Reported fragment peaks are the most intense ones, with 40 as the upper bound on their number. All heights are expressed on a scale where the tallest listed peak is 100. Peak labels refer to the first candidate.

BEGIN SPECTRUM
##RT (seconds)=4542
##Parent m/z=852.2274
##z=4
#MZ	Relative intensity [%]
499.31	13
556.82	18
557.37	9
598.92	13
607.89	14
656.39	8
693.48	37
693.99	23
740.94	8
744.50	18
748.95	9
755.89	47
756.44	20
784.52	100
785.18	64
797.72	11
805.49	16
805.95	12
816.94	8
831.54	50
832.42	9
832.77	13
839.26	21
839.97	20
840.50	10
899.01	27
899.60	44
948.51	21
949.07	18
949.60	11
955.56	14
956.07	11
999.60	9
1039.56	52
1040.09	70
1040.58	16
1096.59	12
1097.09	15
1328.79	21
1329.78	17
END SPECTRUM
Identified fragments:
556.82 → y5++
755.89 → y8++
784.52 → y9++
899.01 → y11++
955.56 → y12++
1039.56 → y14++
693.48 → y14+++
1097.09 → y15++
744.50 → b4+
831.54 → b5+
999.60 → b7+
1328.79 → b10+
748.95 → b12++
805.49 → b13++
948.51 → b16++
499.31 → b2-H2O+ or y4++
832.42 → b5+ isotope
1329.78 → b10+ isotope
Assignment: (+304.21)-LVQVSPANTNPALTQGPDWN(+0.98)GGK(+304.21)K(+304.21) [85%]; else something else [15%]
Molecular formula: C133[13C]21H248N34[15N]6O45
Monoisotopic mass: 3404.8874 Da
Precursor error: -2.0 ppm
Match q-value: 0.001
Organism: Streptomyces formicae
Precursor neutral mass: 3404.880 Da
Residues the ladder does not order: L1-V4, P6-A7, N8-T9, P11-A12, T14-Q15, P17-W19, N20-K24

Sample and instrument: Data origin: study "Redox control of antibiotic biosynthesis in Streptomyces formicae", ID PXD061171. The sample analysed here came from Streptomyces formicae. Conditions of this sample: material: whole-cell biomass; medium: SFM agar; time: 5 days growth. The peptides come from proteins digested with trypsin. Instrument used: Orbitrap Eclipse. Fragmentation used: CID. Fragment masses are of low resolution, good to about 0.5 m/z.